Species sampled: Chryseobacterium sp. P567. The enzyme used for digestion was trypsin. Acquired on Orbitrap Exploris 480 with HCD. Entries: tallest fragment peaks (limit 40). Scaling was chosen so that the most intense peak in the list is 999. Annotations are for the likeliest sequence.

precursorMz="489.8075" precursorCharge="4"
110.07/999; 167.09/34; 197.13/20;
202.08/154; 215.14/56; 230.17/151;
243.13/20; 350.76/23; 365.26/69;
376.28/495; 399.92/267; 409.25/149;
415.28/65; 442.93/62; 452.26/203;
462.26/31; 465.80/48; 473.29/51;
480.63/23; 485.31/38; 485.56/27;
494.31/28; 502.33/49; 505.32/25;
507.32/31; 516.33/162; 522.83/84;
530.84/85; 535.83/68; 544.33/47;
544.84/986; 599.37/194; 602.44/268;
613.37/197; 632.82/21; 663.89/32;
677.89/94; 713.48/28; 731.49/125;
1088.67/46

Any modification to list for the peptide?
Yes. Modification list: a TMT 6/10/11-plex tag on the N-terminus, a TMT 6/10/11-plex tag on K1 and a TMT 6/10/11-plex tag on K11.

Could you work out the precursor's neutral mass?
That works out to 1955.201 Da: (m/z − 1.00728) × 4.

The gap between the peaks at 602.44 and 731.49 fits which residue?
The difference is 129.05, which corresponds to glutamate (E), residue mass 129.04.

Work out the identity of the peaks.
376.28 [y1]; 602.44 [y3]; 731.49 [y4]; 350.76 [b2^2+]; 415.28 [b3^2+]; 465.80 [b4^2+]; 516.33 [b5^2+]; 1088.67 [b6]; 544.84 [b6^2+]; 613.37 [b7^2+]; 409.25 [b7^3+]; 677.89 [b8^2+]; 452.26 [b8^3+]; 713.48 [y4-H2O]; 507.32 [b5-H2O^2+]; 535.83 [b6-H2O^2+]; 485.31 [prec-H2O^4+]; 485.56 [prec-NH3^4+]; 215.14 [int. LE-CO]; 243.13 [int. LE]; 110.07 [H immonium]; 230.17 [intact tag]

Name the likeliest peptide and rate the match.
(tmt)-K(tmt)LETTGHEIIK(tmt)
ID confidence: 99%

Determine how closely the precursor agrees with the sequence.
m/z calculated: 489.8079. Resulting error: -0.8 ppm.

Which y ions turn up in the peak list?
y1, y3 and y4.

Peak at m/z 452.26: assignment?
The ion b8^3+ gives the peak at m/z 452.26; it corresponds to the first 8 residues (KLETTGHE), charge 3+.